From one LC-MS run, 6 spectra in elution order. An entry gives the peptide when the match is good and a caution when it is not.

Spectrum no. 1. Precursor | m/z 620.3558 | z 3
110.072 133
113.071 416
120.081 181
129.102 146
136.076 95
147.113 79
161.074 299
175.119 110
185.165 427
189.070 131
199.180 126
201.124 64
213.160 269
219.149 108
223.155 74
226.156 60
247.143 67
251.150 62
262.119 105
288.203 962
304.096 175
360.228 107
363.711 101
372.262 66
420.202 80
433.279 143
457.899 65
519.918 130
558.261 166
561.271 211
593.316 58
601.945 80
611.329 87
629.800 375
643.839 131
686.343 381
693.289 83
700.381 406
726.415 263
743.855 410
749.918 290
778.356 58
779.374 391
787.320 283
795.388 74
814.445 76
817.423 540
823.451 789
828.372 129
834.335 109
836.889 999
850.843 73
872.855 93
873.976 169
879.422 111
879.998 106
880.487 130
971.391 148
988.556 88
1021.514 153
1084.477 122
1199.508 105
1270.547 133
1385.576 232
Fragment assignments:
110.072  imm(H)
120.081  imm(F)
129.102  y1-18
147.113  y1
185.165  a2
213.160  b2
360.228  b3
433.279  y4
593.316  y11^2
643.839  y12^2
700.381  y13^2
749.918  y14^2
814.445  y15-18^2
823.451  y15^2
879.998  y16^2
Peptide call: VLFVLTSHDKLGDTGKK isolated at M+1
Chance of being right: 0.99
Elemental formula: C84H140N22O25
Source protein: ThiJ/PfpI domain-containing protein (Celly_2840, F0RBK7)
Residues whose order the peaks leave open: S7-D13, T14-K16

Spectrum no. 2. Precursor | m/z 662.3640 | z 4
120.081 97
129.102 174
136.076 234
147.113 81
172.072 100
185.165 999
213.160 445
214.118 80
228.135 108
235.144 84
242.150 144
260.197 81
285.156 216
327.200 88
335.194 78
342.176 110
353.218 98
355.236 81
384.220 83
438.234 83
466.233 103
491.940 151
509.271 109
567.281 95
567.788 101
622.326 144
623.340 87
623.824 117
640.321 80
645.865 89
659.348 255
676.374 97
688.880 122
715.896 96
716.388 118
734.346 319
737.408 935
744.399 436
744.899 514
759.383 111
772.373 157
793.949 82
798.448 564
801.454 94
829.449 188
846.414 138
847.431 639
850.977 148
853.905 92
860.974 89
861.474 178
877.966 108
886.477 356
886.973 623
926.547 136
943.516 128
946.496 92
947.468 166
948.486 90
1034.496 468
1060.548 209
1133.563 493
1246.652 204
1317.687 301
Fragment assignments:
136.076  imm(Y)
327.200  LVN internal
355.236  VVGV internal
491.940  y14^3
688.880  y13^2
734.346  b7
737.408  y14^2
793.949  y15^2
798.448  y8
847.431  b8
850.977  y16^2
926.547  y9
946.496  b9
1060.548  b10
Peptide call: HITVN[-17.0265]GELVNIPSYSLKPGDVVGVR
Chance of being right: 0.30

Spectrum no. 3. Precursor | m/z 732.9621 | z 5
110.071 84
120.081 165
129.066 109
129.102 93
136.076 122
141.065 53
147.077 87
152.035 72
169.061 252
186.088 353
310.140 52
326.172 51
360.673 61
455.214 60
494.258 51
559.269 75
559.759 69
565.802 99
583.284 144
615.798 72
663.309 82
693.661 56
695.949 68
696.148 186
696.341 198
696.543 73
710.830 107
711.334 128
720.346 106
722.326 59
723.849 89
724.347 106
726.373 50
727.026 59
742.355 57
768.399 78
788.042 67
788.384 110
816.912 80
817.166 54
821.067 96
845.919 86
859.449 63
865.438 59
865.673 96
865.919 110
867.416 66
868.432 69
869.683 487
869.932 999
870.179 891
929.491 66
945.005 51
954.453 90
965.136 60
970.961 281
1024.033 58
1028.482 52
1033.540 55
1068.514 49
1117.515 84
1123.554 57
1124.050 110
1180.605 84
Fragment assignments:
110.071  imm(H)
120.081  imm(F)
136.076  imm(Y)
169.061  b2-17
186.088  b2
326.172  PDL internal
360.673  y6^2
455.214  PDLE internal
583.284  y5
615.798  y10^2
695.949  y31^5
696.148  y31^5+i
720.346  y6
768.399  b7
788.042  y21^3
821.067  y22^3
867.416  y7
954.453  y8
965.136  y26^3
970.961  y17^2
1117.515  y9
Peptide call: GQPDLEKGDLFVNLGHPLGENAELYSFHGYSTR
Chance of being right: 0.90
Elemental formula: C164H242N44O52
Source protein: Outer membrane insertion C-terminal signal (Celly_1643, F0RAC3)
Residues whose order the peaks leave open: G1-Q2, P3-K7, G8-F11, N13-H16, P17-E23, G29-R33

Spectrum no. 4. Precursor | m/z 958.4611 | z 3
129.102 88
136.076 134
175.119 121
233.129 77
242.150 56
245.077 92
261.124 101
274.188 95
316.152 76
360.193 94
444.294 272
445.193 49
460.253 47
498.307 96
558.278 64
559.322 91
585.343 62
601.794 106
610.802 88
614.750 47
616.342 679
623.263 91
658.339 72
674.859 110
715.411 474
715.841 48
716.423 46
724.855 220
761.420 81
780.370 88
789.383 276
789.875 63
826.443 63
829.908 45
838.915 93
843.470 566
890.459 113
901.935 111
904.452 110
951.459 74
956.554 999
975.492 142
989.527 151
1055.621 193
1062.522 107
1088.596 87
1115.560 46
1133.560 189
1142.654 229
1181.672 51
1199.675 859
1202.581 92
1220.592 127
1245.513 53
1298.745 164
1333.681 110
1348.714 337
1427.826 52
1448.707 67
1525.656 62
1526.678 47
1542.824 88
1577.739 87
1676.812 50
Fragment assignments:
136.076  imm(Y)
175.119  y1
460.253  y4
623.263  b10-18^2
674.859  y12^2
761.420  y7
890.459  y8
989.527  y9
1088.596  y10
1245.513  b10-18
1348.714  y12
1525.656  b12
Peptide call: QYFDHEINESYVPYVVETSIGLDR
Chance of being right: 0.90
Elemental formula: C130H189N31O43
Source protein: Glycine--tRNA ligase (glyQS, F0RFH7)
Residues whose order the peaks leave open: Q1-V12, P13-Y14, T18-I20, G21-D23

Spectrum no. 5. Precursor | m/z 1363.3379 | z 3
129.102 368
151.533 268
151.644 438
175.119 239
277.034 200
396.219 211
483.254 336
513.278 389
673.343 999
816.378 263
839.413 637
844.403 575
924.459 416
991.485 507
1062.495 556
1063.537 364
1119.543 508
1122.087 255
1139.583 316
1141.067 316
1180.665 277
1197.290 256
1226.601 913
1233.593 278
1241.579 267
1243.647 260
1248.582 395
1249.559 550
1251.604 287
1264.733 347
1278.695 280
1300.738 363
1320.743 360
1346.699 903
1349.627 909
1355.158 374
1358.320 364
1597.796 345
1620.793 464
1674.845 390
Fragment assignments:
175.119  y1
673.343  y5
844.403  y7
991.485  y8
1062.495  y9
1248.582  y11
1349.627  y12
1620.793  y15
Peptide call: TLNGTTINNASDLSM[+15.9949]YLLENANVATVTGEAFGNPNC[+71.0371]IR isolated at M+2
Chance of being right: 0.55

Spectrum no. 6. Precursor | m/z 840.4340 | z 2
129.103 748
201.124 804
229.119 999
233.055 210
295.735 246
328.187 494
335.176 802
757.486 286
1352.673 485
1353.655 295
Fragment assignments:
201.124  a2
229.119  b2
328.187  b3
335.176  y3
1352.673  y12
Peptide call: DLVAADLEEYLIKGM
Chance of being right: 0.60

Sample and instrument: Species listed for the study: Cellulophaga lytica and Pseudosulfitobacter pseudonitzschiae. Conditions of this sample: material: cells from agar colonies; medium: RMAR agar (1.2% agar). enzyme=trypsin. Instrument: Orbitrap Exploris 480 (fragmentation by HCD).